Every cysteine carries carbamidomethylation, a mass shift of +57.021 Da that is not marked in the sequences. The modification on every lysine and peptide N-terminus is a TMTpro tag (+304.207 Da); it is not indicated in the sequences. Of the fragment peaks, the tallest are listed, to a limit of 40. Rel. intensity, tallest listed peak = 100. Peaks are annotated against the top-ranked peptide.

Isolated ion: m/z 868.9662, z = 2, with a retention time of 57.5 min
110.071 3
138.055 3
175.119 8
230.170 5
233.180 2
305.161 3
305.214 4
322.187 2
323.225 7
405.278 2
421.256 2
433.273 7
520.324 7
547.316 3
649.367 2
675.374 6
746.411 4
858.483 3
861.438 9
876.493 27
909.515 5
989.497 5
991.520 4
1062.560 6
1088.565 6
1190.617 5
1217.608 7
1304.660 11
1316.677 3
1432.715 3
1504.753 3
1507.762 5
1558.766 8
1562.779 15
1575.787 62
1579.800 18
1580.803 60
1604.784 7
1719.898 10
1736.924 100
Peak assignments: 175.119 [y1], 322.187 [y2], 421.256 [y3], 520.324 [y4], 649.367 [y5], 876.493 [y7], 991.520 [y8], 1062.560 [y9], 1190.617 [y10], 1304.660 [y11], 433.273 [b1], 547.316 [b2], 675.374 [b3], 746.411 [b4], 861.438 [b5], 989.497 [b6], 1088.565 [b7], 1217.608 [b8], 1316.677 [b9], 305.161 [y2-NH3], 858.483 [y7-H2O], 405.278 [a1], 1736.924 [prec], 305.214 [whole tag]
Leading candidate: QNQADQVEVVFR
ID confidence: 99%
Modifications: only the fixed ones
Elemental formula: C69[13C]7H122N20[15N]2O24
Precursor mass error: +0.0 ppm
Explained intensity: 52%
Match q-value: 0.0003
Protein match: Mitochondrial ribosomal protein S30 (Mrps30, A0A8I6AUY4)
Order not shown by the fragments: none

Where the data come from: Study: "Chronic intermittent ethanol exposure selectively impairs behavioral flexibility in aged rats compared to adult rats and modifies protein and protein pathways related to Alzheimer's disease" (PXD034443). Taxonomy: Rattus norvegicus. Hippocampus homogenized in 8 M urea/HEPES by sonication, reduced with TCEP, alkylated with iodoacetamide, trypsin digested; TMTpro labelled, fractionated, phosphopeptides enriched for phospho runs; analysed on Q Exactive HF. Sample details: material: hippocampus; time: young adult (8 weeks old at start); tmt mix: ethanol gavage and water gavage rats; fraction: 15. Proteins were proteolysed with trypsin. MS/MS acquired on Q Exactive HF.